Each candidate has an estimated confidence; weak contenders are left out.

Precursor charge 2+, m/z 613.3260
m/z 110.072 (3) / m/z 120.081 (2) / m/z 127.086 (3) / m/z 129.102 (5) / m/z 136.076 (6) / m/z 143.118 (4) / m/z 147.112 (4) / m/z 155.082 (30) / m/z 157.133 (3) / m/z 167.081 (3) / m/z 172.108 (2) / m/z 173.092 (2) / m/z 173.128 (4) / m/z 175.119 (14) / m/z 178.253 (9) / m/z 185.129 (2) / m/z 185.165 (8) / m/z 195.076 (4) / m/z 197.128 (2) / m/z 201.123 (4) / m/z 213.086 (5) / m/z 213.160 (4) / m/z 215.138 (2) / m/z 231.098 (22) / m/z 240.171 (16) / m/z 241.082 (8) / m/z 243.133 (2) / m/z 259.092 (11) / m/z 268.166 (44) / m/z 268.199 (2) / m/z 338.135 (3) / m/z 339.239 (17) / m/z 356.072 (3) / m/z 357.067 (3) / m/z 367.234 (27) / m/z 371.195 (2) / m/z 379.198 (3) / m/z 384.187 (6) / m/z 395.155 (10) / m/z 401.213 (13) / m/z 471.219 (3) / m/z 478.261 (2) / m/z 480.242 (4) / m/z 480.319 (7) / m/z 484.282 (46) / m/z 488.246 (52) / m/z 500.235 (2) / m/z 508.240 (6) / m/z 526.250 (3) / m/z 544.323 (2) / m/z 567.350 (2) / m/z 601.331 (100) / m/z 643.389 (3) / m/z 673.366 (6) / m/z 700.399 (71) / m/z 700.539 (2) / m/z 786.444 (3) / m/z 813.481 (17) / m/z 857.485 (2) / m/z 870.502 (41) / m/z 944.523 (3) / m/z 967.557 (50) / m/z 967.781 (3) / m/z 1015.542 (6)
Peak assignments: 127.086 int. PG-CO; 155.082 int. PG; 173.128 int. IS-CO; 175.119 y1; 185.165 int. LV-CO; 201.123 int. IS; 213.160 int. LV; 231.098 a2; 241.082 b2-H2O; 259.092 b2; 268.166 int. PGL; 338.135 b3-H2O; 367.234 int. PGLV; 384.187 y3-NH3; 395.155 b4-H2O; 401.213 y3; 471.219 y4-NH3; 480.319 int. PGLVI; 484.282 y9^2; 488.246 y4; 508.240 b5-H2O; 526.250 b5; 567.350 int. PGLVIS; 601.331 y5; 700.399 y6; 813.481 y7; 870.502 y8; 967.557 y9
Sequence: EEPGLVISPER
Confidence in the match: 99%
Molecular formula: C53H88N14O19; Error: +2.0 ppm; Share of listed intensity explained: 81%; Cleavages seen: 8 of 10; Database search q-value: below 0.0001; Residues the ladder does not order: P9-E10

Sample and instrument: Taxonomy: Moorella thermoacetica ATCC 39073. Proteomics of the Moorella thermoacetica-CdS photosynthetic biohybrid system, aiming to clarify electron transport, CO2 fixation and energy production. The proteins had been digested by trypsin. Fragmentation was carried out by HCD, with Orbitrap Fusion Lumos as the instrument.